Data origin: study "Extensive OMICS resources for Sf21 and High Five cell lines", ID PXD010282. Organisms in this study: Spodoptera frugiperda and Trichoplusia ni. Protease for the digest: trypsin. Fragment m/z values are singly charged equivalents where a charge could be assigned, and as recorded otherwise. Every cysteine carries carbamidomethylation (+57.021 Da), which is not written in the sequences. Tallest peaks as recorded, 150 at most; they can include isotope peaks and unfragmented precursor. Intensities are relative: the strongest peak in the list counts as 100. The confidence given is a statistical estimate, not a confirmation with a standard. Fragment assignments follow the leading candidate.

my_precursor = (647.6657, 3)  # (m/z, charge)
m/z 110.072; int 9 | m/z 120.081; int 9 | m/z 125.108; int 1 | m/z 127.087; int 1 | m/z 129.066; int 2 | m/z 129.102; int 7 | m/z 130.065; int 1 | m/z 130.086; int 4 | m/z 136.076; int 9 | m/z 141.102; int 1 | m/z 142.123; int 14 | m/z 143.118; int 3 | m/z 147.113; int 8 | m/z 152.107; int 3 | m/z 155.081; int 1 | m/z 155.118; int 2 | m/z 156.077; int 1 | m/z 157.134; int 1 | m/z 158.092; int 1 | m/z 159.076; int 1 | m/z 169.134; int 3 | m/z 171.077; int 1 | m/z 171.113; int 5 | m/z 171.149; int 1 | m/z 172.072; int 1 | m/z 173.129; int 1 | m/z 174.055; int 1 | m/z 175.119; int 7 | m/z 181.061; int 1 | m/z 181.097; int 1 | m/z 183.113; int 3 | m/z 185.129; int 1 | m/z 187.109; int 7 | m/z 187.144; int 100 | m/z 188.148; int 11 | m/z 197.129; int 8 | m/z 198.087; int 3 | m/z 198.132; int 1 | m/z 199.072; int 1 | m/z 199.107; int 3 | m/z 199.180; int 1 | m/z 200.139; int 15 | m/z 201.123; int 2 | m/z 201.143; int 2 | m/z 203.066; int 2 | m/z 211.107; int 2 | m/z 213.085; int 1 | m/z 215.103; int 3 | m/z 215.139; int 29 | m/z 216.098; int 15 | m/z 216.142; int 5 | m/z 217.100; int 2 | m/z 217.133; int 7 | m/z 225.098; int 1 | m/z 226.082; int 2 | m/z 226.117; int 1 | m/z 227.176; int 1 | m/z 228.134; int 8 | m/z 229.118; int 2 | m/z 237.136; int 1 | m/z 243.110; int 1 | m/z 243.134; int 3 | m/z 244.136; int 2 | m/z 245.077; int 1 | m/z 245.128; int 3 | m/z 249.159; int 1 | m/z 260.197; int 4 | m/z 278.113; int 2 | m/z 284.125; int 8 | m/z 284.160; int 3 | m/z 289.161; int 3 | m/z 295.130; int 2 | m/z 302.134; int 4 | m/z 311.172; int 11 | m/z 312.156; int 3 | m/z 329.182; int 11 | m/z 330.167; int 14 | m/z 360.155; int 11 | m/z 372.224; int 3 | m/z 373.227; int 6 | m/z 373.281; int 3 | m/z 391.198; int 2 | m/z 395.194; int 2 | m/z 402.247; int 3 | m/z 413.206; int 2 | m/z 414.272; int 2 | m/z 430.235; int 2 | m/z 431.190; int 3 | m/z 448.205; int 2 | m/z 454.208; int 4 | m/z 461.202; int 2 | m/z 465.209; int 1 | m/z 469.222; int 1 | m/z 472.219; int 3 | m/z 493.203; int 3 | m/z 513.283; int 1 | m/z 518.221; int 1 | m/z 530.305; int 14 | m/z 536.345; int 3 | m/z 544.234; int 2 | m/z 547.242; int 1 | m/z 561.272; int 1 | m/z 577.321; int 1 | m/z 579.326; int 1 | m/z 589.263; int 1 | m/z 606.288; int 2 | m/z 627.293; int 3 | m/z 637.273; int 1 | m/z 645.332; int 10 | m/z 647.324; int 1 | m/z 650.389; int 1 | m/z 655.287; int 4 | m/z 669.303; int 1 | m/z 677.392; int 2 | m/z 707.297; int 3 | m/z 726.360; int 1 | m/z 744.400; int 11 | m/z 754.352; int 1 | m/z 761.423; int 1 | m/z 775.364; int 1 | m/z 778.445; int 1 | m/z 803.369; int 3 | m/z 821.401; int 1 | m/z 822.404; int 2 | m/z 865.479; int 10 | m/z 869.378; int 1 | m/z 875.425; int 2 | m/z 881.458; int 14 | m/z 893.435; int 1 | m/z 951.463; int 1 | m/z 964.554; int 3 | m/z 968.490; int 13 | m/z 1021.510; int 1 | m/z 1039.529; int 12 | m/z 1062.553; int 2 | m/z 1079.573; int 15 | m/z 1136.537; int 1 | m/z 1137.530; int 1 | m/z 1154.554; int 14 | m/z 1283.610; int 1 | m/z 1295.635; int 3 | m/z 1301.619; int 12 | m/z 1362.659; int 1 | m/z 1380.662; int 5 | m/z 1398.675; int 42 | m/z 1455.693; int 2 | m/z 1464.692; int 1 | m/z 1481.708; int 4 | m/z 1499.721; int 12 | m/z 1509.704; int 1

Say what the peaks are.
175.119 -> y1+ +R; 289.161 -> y2+ +N; 402.247 -> y3+ +L; 530.305 -> y4+ +Q; 645.332 -> y5+ +D; 744.400 -> y6+ +V; 881.458 -> y7+ +H; 968.490 -> y8+ +S; 1039.529 -> y9+ +A; 1154.554 -> y10+ +D; 1301.619 -> y11+ +F; 1398.675 -> y12+ +P; 1499.721 -> y13+ +T; 215.139 -> b2+ +IT; 329.182 -> b3+ +N; 158.092 -> y1-NH3+; 513.283 -> y4-NH3+; 951.463 -> y8-NH3+; 1021.510 -> y9-H2O+; 1136.537 -> y10-H2O+; 1283.610 -> y11-H2O+; 1380.662 -> y12-H2O+; 1481.708 -> y13-H2O+; 197.129 -> b2-H2O+; 311.172 -> b3-H2O+; 312.156 -> b3-NH3+; 875.425 -> b16-NH3++; 187.144 -> a2+; 159.076 -> int(AS); 171.113 -> int(TP-CO); 181.097 -> int(TP-H2O); 187.109 -> int(VD-CO); 198.087 -> int(TN-H2O); 199.107 -> int(TP); 200.139 -> int(NI-CO); 215.103 -> int(VD); 216.098 -> int(TN); 217.133 -> int(PF-CO); 225.098 -> int(SH); 228.134 -> int(NI); 237.136 -> int(HV); 245.128 -> int(PF); 360.155 -> int(PFD); 431.190 -> int(PFDA); 461.202 -> int(TPFD); 518.221 -> int(PFDAS); 655.287 -> int(PFDASH); 110.072 -> imm(H); 120.081 -> imm(F); 188.148 -> a2+ 13C; 198.132 -> b2-H2O+ 13C; 201.143 -> int(NI-CO) 13C; 216.142 -> b2+ 13C; 217.100 -> int(TN) 13C

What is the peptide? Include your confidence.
{"ITNITPFDASHVDQLNR": "very strong"}

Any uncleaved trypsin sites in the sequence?
None present.

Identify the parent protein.
RecQ-mediated genome instability protein 1 (LOC118271787, A0A9R0ELW6, Spodoptera frugiperda), residues 464 to 480 (not unique: other genes encoding it, 1).

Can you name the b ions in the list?
b2 and b3.

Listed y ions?
y1, y2, y3, y4, y5, y6, y7, y8, y9, y10, y11, y12 and y13.